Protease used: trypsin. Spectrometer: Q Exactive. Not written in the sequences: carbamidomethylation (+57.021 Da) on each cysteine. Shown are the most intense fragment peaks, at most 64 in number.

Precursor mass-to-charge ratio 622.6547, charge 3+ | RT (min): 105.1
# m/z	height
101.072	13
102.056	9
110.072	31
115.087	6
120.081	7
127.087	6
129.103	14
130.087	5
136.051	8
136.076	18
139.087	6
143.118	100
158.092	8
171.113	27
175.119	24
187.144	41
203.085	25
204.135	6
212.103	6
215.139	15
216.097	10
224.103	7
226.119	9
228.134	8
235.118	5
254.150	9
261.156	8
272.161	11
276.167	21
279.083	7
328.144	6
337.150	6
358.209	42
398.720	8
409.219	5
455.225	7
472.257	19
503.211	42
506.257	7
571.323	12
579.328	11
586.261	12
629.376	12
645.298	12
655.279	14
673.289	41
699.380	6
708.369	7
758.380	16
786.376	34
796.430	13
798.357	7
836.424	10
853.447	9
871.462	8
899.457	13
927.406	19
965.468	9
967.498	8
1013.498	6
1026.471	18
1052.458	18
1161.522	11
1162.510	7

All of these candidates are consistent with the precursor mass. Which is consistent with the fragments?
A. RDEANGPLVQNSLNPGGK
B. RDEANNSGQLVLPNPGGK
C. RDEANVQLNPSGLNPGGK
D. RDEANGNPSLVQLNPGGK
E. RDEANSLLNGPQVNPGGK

Choice E (RDEANSLLNGPQVNPGGK). Tally of matched b and y ions: 5 for A, 5 for B, 5 for C, 5 for D and 16 for E.

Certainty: firm, 99%
Fragment matches:
- Q immonium, 101.072
- E immonium, 102.056
- y1-18, 129.103
- y1-17, 130.087
- y2, 204.135
- int. PGG, 212.103
- y3, 261.156
- b6-18(2+), 328.144
- b6(2+), 337.150
- y4, 358.209
- y8(2+), 398.720
- y5-17, 455.225
- y5, 472.257
- y6, 571.323
- b5, 586.261
- a6, 645.298
- b6-18, 655.279
- b6, 673.289
- y7, 699.380
- a7, 758.380
- b7, 786.376
- y8, 796.430
- y9-17, 836.424
- y9, 853.447
- a8, 871.462
- b8, 899.457
- y10, 967.498
- b9, 1013.498